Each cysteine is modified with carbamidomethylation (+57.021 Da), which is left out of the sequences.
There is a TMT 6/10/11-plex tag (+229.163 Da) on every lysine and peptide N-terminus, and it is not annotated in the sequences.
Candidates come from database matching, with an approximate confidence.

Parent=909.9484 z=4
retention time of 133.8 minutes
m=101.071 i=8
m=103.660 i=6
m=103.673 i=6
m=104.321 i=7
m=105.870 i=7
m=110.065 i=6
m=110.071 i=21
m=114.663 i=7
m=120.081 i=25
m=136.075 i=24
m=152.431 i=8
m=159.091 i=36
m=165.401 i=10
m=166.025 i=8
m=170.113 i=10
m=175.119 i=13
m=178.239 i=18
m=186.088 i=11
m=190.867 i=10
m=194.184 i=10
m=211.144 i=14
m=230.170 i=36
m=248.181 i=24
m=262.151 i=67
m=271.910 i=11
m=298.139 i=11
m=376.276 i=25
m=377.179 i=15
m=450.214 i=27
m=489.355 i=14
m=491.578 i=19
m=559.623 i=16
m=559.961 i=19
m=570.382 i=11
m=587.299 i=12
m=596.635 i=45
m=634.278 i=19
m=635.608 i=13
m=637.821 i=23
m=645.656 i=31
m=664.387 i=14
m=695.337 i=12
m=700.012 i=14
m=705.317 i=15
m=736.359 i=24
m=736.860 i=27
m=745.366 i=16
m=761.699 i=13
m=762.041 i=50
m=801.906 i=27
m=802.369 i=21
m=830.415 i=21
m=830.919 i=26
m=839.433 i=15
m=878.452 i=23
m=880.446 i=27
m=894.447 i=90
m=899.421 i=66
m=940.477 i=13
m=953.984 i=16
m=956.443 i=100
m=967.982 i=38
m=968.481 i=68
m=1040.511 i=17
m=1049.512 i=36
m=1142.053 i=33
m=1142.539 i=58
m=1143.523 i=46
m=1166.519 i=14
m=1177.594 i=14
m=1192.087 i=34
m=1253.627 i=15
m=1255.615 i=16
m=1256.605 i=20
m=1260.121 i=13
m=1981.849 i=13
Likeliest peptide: DTDRFSSHVGGTLGQFYQGVLWGPPAAADDSR - 99%
Modified residues: only the fixed ones; Elemental formula: C158[13C]4H239N44[15N]O51; Matched intensity: 60%; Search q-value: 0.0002; Source protein: Inter-alpha-trypsin inhibitor heavy chain 4 (ITIH4, A0ABI7XZM6); Protein's organism: Felis catus; Order not shown by the fragments: D1-V9, G10-T12, Q18-G19, L21-W22, A27-D29
Ions assigned:
ion	m/z
immonium Q	101.071
immonium H	110.071
immonium F	120.081
immonium Y	136.075
immonium W	159.091
y_1	175.119
internal GQ	186.088
intact tag	230.170
y_2	262.151
y_3	377.179
y_9²⁺	450.214
b_15³⁺	596.635
y_6	634.278
b_9²⁺	637.821
b_16³⁺	645.656
b_17³⁺	700.012
y_7	705.317
b_12-H2O²⁺	736.359
b_12-H2O²⁺ 13C	736.860
b_12²⁺	745.366
b_19³⁺	761.699
b_13²⁺	801.906
y_8	802.369
b_14²⁺	830.415
b_14²⁺ 13C	830.919
b_15²⁺	894.447
y_9	899.421
y_10	956.443
b_16²⁺	967.982
b_16²⁺ 13C	968.481
b_17-H2O²⁺	1040.511
b_17²⁺	1049.512
b_19²⁺	1142.053
y_12	1255.615

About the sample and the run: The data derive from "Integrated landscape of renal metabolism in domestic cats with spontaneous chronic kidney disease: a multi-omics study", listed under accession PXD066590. The sample was prepared from Felis catus. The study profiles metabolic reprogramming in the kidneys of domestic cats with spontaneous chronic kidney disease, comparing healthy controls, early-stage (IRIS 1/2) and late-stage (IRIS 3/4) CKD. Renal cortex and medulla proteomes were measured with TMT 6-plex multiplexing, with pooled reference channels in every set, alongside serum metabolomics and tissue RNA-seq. The sample: material: kidney medulla. For digestion, trypsin was used. Instrument of acquisition: Orbitrap Fusion Lumos.